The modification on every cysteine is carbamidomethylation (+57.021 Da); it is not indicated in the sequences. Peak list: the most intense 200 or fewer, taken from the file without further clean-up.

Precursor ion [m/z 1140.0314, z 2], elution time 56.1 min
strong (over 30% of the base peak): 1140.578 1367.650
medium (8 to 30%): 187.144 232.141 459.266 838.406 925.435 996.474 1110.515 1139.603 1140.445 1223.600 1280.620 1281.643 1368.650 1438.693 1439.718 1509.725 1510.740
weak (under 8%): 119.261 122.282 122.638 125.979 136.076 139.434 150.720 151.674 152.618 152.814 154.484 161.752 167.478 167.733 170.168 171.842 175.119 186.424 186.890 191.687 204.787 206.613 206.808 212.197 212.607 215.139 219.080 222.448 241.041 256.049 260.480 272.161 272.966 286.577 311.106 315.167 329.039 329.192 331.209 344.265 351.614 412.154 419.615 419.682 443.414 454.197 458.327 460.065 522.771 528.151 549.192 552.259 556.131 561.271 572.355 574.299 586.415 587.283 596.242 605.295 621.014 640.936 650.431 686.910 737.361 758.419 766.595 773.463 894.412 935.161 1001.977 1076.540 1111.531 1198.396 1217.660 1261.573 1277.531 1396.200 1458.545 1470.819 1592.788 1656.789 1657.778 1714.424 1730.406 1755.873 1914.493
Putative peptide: TIGSTYM[Oxidation]AASGLNASTYDQVGR (confidence 0.99)
Modified residues: oxidation on M7 | Calculated mass: 2278.0536 Da | Order taken from the database: T1-I2, S4-M7
Fragment annotation: 136.08 (imm. Y), 175.12 (y(1)), 187.14 (a(2)), 215.14 (b(2)), 219.08 (int(M[Oxidation]A)), 232.14 (y(2)), 272.16 (b(3)), 311.11 (int(YM[Oxidation])), 331.21 (y(3)), 412.15 (int(TYM[Oxidation])), 459.27 (y(4)), 574.30 (y(5)), 605.30 (b(6)-H2O), 737.36 (y(6)), 838.41 (y(7)), 894.41 (b(9)-H2O), 925.44 (y(8)), 996.47 (y(9)), 1110.52 (y(10)), 1223.60 (y(11)), 1280.62 (y(12)), 1367.65 (y(13)), 1368.65 (y(13) M+1), 1438.69 (y(14)), 1509.73 (y(15)), 1510.74 (y(15) M+1)

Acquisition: The sample was prepared from Homo sapiens. The sample: clinical group: histologically normal; time: adult; material: platelets; extract: SDS-PAGE gel protein fractionation; method: gel fractionation, LTQ Orbitrap Elite; fraction: 05. The digestion used trypsin. The experiment used HCD for fragmentation.